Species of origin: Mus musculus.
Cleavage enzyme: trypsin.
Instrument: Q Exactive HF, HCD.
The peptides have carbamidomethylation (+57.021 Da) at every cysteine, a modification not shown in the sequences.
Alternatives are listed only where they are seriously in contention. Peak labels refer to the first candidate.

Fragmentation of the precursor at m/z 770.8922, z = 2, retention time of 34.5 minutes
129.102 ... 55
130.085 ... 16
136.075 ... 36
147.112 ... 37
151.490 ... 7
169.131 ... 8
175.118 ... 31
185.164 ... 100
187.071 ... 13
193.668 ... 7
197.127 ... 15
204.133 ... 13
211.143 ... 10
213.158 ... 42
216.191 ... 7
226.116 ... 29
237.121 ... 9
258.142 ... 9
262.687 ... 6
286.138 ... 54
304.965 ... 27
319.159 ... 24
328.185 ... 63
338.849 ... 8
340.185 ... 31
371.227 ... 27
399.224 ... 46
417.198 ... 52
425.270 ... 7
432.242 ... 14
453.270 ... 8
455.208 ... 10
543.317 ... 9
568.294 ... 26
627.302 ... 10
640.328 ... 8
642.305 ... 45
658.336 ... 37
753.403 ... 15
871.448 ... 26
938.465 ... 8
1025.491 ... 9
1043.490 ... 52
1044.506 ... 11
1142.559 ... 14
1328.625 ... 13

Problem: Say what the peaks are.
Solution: 169.131 (int. PV-CO); 185.164 (a2); 187.071 (int. DA); 197.127 (int. PV); 213.158 (b2); 226.116 (int. PQ); 286.138 (int. VDA); 328.185 (b3); 371.227 (a4); 399.224 (b4); 417.198 (y4); 642.305 (y6); 871.448 (y8); 1025.491 (y10-H2O); 1043.490 (y10); 1142.559 (y11); 1328.625 (y13)

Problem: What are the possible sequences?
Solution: LVDAVGDTKPQPVDS (confidence 99%)

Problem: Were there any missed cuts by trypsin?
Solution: None.

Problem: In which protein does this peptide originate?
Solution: Splicing regulator ARVCF (Arvcf, P98203), residues 946 to 960.